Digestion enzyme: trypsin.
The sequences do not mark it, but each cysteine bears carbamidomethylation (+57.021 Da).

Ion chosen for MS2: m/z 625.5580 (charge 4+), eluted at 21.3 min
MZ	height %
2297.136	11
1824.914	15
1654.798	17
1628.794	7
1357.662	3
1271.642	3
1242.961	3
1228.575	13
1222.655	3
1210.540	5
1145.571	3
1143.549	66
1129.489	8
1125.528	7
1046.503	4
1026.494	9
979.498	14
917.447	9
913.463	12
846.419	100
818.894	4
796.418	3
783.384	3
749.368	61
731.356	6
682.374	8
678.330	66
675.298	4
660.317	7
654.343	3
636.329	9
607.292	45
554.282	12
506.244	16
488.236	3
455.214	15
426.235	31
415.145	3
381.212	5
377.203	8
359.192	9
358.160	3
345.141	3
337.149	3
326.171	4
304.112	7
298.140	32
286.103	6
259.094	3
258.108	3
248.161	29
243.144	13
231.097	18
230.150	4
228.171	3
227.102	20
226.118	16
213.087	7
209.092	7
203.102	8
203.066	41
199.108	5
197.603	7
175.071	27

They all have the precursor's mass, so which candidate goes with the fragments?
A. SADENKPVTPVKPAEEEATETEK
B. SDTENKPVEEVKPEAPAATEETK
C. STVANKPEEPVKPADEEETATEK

Answer B: SDTENKPVEEVKPEAPAATEETK.

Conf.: 0.99
Peak annotations: 175.071 [a2], 199.108 [PE-28 internal], 203.066 [b2], 203.102 [TE-28 internal], 209.092 [PE-18 internal], 213.087 [TE-18 internal], 227.102 [PE internal], 228.171 [VK internal], 230.150 [y2-18], 231.097 [TE internal], 243.144 [NK internal], 248.161 [y2], 259.094 [EE internal], 286.103 [b3-18], 298.140 [PEA internal], 304.112 [b3], 326.171 [PVE internal], 345.141 [TEN internal], 358.160 [VEE internal], 359.192 [y3-18], 377.203 [y3], 415.145 [b4-18], 426.235 [KPEA internal], 455.214 [PVEE internal], 488.236 [y4-18], 506.244 [y4], 554.282 [PVEEV internal], 607.292 [y5], 636.329 [y12^2], 660.317 [y6-18], 675.298 [b6], 678.330 [y6], 682.374 [PVEEVK internal], 731.356 [y7-18], 749.368 [y7], 818.894 [b15-17^2], 846.419 [y8], 917.447 [y9], 1046.503 [y10], 1125.528 [y11-18], 1129.489 [b10], 1143.549 [y11], 1210.540 [b11-18], 1228.575 [b11], 1271.642 [y12], 1628.794 [y15], 1824.914 [y17], 2297.136 [y21]